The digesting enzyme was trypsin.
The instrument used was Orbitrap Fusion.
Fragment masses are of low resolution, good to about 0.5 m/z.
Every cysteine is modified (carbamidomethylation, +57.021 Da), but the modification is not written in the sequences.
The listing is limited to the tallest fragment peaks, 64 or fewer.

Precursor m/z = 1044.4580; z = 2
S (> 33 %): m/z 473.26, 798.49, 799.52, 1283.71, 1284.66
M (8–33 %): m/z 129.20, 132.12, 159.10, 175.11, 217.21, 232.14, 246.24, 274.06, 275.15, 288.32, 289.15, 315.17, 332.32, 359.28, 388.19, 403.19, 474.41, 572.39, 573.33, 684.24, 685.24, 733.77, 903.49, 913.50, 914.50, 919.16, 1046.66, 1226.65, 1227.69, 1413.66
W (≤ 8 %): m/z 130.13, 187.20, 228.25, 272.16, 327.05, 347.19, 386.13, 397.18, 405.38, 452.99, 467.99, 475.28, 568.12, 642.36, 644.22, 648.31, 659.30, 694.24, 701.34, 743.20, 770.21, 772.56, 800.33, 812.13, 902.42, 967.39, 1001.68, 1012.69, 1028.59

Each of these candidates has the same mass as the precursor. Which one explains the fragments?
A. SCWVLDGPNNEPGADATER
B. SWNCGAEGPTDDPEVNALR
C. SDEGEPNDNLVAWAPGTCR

Final answer: B, SWNCGAEGPTDDPEVNALR.

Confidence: firm, 99%
Annotated peaks:
y7 798.49
y7 M+1 799.52
y12 1283.71
y4 473.26
b2 274.06
y1 175.11
y11 1226.65
y5 572.39
y11 M+1 1227.69
b3 388.19
y8 913.50
a2 246.24
y4 M+1 474.41
y3 359.28
y2 288.32
y5 M+1 573.33
W immonium 159.10
y9 1028.59
y12++ 642.36
a6 648.31
b6-NH3 659.30
y6 701.34